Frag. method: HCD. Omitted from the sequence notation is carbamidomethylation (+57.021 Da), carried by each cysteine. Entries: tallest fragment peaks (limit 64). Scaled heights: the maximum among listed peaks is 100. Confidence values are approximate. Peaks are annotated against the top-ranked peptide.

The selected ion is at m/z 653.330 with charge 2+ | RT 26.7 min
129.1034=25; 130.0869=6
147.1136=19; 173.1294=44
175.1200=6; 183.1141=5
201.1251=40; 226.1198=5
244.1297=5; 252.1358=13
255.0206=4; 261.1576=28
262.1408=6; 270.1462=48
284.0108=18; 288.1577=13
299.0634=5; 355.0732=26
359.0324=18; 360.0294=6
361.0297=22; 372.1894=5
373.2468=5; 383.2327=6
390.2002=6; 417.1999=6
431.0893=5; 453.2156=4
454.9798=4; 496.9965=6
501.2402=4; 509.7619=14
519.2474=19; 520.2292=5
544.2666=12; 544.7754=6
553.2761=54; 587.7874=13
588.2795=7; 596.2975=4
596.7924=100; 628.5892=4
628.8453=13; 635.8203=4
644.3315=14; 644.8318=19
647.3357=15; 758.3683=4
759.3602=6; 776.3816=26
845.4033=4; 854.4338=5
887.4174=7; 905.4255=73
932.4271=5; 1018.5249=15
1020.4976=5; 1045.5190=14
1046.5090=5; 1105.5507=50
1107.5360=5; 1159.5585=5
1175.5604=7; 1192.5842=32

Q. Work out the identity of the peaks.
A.
147.1136: y1
261.1576: y2
390.2002: y3
519.2474: y4
647.3357: y5
776.3816: y6
905.4255: y7
453.2156: y7^2+
1018.5249: y8
509.7619: y8^2+
1105.5507: y9
553.2761: y9^2+
1192.5842: y10
596.7924: y10^2+
201.1251: b2
288.1577: b3
1045.5190: b9
1159.5585: b10
129.1034: y1-18
130.0869: y1-17
244.1297: y2-17
372.1894: y3-18
501.2402: y4-18
758.3683: y6-18
759.3602: y6-17
887.4174: y7-18
544.2666: y9-18^2+
1175.5604: y10-17
587.7874: y10-18^2+
588.2795: y10-17^2+
183.1141: b2-18
270.1462: b3-18
383.2327: b4-18
173.1294: a2
644.3315: prec-18^2+
644.8318: prec-17^2+
417.1999: internal SSIE

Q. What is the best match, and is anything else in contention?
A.
* ISSIEQ[+0.9840]KEENK, 90%

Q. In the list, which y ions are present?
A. y1, y2, y3, y4, y5, y6, y7, y8, y9 and y10.